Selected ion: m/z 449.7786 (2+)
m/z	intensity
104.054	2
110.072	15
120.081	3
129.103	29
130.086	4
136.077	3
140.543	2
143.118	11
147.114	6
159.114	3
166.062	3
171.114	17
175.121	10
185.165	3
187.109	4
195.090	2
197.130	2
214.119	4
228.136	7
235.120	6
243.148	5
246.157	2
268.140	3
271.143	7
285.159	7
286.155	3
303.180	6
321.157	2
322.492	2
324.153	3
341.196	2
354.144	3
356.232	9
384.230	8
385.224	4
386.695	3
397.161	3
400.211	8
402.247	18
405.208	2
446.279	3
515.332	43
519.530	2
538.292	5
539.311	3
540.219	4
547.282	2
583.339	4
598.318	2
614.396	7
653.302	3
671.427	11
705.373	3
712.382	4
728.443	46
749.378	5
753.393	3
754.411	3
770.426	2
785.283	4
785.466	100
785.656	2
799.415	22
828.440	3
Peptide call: LGGGVIVQR
Probability: 0.99
Elemental formula: C39H71N13O11
Monoisotopic mass: 897.5396 Da
Matched intensity: 61%
Backbone bonds with an ion: 8 of 8
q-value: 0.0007
Neutral mass: 897.543 Da
Peptide ends: one end was not made by the enzyme
Order not shown by the fragments: none
Explained peaks: {"a2+": 143.118, "b2+": 171.114, "y1+": 175.121, "int(GGV)": 214.119, "b3+": 228.136, "int(GGGV)": 271.143, "b4+": 285.159, "y2-NH3+": 286.155, "y2+": 303.180, "a5+": 356.232, "b5+": 384.230, "y3-NH3+": 385.224, "y3+": 402.247, "y4+": 515.332, "y5+": 614.396, "y6+": 671.427, "y7+": 728.443, "y8+": 785.466}

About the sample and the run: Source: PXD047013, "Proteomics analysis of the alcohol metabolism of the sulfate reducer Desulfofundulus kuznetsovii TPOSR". Sampled organism(s): Desulfofundulus sp. TPOSR. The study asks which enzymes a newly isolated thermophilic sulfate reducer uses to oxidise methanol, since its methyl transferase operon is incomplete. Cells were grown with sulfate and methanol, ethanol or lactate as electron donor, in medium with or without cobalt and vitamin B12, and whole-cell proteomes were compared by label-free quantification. Sample details: strain: TPOSR (DSM 110707); genome: GCF_011393055.1; material: cells; treatment: lactate (20 mM) as electron donor; time: mid-exponential phase. The digesting enzyme was trypsin. Setup: Orbitrap Exploris 480, HCD.